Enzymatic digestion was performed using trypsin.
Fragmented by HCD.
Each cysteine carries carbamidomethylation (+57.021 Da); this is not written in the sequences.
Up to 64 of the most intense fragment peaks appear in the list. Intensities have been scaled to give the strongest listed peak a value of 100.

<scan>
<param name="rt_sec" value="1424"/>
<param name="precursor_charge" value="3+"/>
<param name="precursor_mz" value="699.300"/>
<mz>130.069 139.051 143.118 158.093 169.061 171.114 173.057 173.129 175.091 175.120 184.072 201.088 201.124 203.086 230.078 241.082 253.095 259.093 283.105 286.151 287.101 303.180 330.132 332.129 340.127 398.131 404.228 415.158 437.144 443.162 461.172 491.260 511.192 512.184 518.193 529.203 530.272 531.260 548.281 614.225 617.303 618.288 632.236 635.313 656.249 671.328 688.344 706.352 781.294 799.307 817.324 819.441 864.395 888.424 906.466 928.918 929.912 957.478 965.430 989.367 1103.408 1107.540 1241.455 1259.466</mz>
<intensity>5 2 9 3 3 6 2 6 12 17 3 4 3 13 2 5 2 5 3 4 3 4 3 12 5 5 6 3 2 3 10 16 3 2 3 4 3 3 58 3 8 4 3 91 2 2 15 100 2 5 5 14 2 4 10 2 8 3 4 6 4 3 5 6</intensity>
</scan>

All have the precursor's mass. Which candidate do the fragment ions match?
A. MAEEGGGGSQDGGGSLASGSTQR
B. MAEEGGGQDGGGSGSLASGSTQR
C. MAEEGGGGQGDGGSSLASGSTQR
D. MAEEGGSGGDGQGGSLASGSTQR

Answer: C

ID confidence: 0.90
Ions assigned: y1-17 (158.09), internal GD (173.06), internal SL-28 (173.13), a2 (175.09), y1 (175.12), internal AE (201.09), internal SL (201.12), b2 (203.09), internal GDG (230.08), internal EE-18 (241.08), internal EE (259.09), y2-17 (286.15), internal GDGG (287.10), y2 (303.18), internal AEE (330.13), b3 (332.13), y3 (404.23), b4-18 (443.16), b4 (461.17), y4 (491.26), b5 (518.19), y5-18 (530.27), y5-17 (531.26), y5 (548.28), b7-18 (614.23), y6-18 (617.30), y6-17 (618.29), b7 (632.24), y6 (635.31), y7-18 (688.34), y7 (706.35), b9-18 (799.31), b9 (817.32), y8 (819.44), y9 (906.47), b11 (989.37), b13 (1103.41), y12 (1107.54), b15-18 (1259.47)